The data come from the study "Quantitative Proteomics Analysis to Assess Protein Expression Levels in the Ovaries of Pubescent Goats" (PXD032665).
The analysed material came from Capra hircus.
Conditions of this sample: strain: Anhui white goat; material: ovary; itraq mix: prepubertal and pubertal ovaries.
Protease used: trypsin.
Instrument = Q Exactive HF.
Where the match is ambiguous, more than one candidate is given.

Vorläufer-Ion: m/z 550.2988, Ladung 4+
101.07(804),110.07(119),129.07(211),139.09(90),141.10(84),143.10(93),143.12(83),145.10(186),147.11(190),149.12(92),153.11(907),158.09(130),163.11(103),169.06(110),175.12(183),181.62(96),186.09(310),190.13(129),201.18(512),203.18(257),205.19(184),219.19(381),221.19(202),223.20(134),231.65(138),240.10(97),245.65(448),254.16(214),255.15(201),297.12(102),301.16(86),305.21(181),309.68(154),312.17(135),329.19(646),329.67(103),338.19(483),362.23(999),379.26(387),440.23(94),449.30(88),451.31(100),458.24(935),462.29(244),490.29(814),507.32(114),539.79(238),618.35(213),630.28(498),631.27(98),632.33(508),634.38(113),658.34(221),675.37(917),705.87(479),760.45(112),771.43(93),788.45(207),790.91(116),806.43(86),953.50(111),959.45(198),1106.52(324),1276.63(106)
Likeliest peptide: no peptide assigned
Measured neutral mass: 2197.166 Da